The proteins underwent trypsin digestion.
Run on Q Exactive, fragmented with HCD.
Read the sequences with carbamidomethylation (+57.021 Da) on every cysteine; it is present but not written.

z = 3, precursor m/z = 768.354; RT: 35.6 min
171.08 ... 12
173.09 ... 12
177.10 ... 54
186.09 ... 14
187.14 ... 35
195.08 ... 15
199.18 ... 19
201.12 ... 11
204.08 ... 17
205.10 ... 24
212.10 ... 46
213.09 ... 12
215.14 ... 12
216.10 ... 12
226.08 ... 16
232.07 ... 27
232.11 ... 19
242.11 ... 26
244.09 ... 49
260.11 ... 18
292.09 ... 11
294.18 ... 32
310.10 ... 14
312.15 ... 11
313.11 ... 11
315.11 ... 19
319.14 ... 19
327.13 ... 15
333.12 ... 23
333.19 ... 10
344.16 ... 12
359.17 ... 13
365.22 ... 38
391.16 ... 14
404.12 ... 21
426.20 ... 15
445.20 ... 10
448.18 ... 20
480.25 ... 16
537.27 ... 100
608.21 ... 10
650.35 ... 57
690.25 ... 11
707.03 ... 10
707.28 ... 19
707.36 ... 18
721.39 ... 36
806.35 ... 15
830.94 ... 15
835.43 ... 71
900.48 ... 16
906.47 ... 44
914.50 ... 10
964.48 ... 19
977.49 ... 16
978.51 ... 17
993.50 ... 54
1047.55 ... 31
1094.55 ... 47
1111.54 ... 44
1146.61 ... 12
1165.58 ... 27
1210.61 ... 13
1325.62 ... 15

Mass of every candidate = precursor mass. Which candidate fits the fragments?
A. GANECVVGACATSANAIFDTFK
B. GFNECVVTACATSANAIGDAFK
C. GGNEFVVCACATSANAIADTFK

GFNECVVTACATSANAIGDAFK (B). Looking at matched b and y ions, we get 1 for A, 18 for B and 1 for C.

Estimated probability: 0.99
Marked peaks:
294.18	y(2)
365.22	y(3)
480.25	y(4)
537.27	y(5)
650.35	y(6)
721.39	y(7)
835.43	y(8)
906.47	y(9)
993.50	y(10)
1094.55	y(11)
1165.58	y(12)
1325.62	y(13)
205.10	b(2)
319.14	b(3)
448.18	b(4)
608.21	b(5)
707.28	b(6)
806.35	b(7)
232.11	y(4)-NH3²⁺
690.25	b(6)-NH3
177.10	a(2)
173.09	int TA
186.09	int AN
201.12	int VT
204.08	int AC-CO
216.10	int NE-CO
226.08	int NE-H2O
232.07	int AC
244.09	int NE
260.11	int CV
315.11	int TAC-H2O
333.12	int TAC
344.16	int SANA
359.17	int CVV
391.16	int FNE
404.12	int NEC